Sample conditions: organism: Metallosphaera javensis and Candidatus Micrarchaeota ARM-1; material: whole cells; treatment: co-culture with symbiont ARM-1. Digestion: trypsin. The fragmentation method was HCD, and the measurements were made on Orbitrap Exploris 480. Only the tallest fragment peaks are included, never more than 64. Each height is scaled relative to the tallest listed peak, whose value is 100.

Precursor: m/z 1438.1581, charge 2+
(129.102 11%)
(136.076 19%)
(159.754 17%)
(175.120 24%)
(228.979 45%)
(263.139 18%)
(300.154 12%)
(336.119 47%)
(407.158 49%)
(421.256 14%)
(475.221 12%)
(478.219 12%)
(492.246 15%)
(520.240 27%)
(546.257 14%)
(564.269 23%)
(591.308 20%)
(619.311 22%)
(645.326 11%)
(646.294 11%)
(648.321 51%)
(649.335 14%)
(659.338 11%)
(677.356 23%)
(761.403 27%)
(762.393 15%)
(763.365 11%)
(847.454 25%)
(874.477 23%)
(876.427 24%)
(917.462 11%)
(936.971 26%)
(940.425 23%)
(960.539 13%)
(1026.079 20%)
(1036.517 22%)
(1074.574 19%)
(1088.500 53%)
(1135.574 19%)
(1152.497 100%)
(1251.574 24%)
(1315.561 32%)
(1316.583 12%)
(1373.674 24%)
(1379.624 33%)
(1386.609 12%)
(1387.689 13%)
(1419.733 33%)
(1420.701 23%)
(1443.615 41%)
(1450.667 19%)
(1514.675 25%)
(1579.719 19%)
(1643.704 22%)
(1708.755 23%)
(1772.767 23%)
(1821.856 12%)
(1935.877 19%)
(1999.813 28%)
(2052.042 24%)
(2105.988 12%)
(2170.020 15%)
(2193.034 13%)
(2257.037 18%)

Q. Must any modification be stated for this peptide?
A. Yes - oxidation on M22.

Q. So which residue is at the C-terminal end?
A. That is arginine (R).

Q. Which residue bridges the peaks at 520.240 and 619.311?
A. A gap of 99.071 fits valine (V), residue mass 99.068.

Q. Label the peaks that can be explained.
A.
Y immonium: 136.076
y1: 175.120
int(DAI): 300.154
b3: 336.119
b4: 407.158
y3: 421.256
a5: 492.246
b5: 520.240
b6: 619.311
b8: 763.365
y7-CH4SO: 876.427
y7: 940.425
y9-CH4SO: 1088.500
y9: 1152.497
y10-CH4SO: 1251.574
y10: 1315.561
y12-CH4SO: 1379.624
y11: 1386.609
y12: 1443.615
y13-CH4SO: 1450.667
y13: 1514.675
y14: 1643.704
y15-CH4SO: 1708.755
y15: 1772.767
b19: 1935.877
y19-CH4SO: 2105.988
y20: 2257.037

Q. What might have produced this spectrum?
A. GYDAIVSGINLEEAGAYPDNEM(ox)EFVR, probability 0.99

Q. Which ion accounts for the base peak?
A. What appears at m/z 1152.497 is y9, namely the last 9 residues (PDNEMEFVR), charge 1+.

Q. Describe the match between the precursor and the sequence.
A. Compared with the calculated m/z (1438.1582), the error amounts to -0.1 ppm.